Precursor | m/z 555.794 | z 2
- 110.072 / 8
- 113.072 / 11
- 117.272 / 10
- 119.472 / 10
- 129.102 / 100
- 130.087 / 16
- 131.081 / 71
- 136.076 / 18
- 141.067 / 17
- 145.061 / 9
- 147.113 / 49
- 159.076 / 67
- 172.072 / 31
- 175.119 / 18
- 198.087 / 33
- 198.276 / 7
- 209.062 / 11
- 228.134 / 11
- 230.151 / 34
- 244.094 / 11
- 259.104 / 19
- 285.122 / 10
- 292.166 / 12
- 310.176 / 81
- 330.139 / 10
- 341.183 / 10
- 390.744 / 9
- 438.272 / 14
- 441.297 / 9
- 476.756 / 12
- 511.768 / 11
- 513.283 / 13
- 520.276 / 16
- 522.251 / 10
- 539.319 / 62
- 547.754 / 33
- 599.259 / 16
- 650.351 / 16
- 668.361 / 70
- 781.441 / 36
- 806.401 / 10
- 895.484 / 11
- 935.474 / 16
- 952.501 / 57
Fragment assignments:
y1 +K: 147.113
y2 +Y: 310.176
y3 +K: 438.272
y4 +T: 539.319
y5 +E: 668.361
y6 +L: 781.441
y7 +N: 895.484
y8 +G: 952.501
y8(2+): 476.756
y9(2+) +S: 520.276
b2 +AS: 159.076
b4 +GN: 330.139
y1-18: 129.102
y1-17: 130.087
y2-18: 292.166
y5-18: 650.351
y8-17: 935.474
y9-17(2+): 511.768
b2-18: 141.067
b3-18: 198.087
a2: 131.081
internal SG: 145.061
internal GN: 172.072
internal NL: 228.134
internal TK: 230.151
internal SGN: 259.104
internal ETKY: 522.251
imm(Y): 136.076
Suggested sequence: ASGNLETKYK
Certainty: 0.99
Close rivals: none found
Mods: none
Elemental formula: C48H79N13O17
Calculated mass: 1109.5717 Da
Share of listed intensity explained: 82%
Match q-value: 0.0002
Source protein: Non-selective voltage-gated ion channel VDAC3 (VDAC3, Q9Y277)
Protein positions: 54-63
Taxon: Homo sapiens
Measured neutral mass: 1109.573 Da
Residues the ladder does not order: none

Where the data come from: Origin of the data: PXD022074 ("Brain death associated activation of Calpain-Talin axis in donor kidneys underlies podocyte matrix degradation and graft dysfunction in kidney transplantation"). Biological source: Homo sapiens. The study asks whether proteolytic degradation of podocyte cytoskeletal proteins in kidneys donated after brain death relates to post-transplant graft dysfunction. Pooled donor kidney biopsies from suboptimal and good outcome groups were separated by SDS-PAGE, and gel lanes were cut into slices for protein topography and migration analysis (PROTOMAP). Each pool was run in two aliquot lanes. The sample: run type: fraction series; material: kidney cortex biopsy, pooled; fraction: gel slice 17. Proteins were subjected to digestion with trypsin. The experiment used Q Exactive HF as its mass spectrometer.